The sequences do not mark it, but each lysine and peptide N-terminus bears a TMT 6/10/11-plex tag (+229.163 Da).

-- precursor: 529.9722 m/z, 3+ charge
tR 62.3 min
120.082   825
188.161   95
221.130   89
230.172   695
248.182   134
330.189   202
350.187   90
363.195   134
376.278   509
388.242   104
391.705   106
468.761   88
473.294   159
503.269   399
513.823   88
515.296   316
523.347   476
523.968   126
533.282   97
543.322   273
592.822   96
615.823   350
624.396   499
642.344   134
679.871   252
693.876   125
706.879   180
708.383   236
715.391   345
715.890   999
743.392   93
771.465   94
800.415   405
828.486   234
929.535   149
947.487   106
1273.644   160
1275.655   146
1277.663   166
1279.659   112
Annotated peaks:
- y1, 376.278
- y2, 523.347
- y3, 624.396
- y4, 771.465
- y5, 828.486
- y6, 929.535
- y7²⁺, 543.322
- b2, 388.242
- b3, 503.269
- b4²⁺, 330.189
- b8²⁺, 533.282
- b4-NH3, 642.344
- b5-NH3, 743.392
- b6-NH3, 800.415
- b7-NH3, 947.487
- p-H2O³⁺, 523.968
- imm F, 120.082
- tag ion, 230.172
Peptide call: GTDRTGFTFK - 99%
Molecular formula: C66[13C]8H116N16[15N]2O20
Monoisotopic mass: 1586.8822 Da
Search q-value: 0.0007
Protein match: DNA replication licensing factor MCM5 (MCM5, P33992)
Position in protein: 45-54
Protein's organism: Homo sapiens
Termini: one end was not made by the enzyme
Order not shown by the fragments: G1-T2

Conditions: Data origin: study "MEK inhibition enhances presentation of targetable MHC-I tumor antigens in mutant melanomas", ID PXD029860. Species of origin: Homo sapiens. Recorded for this sample: strain: SK-MEL-28; material: melanoma cells. The peptides result from digestion with trypsin. These are HCD spectra acquired on Orbitrap Exploris 480.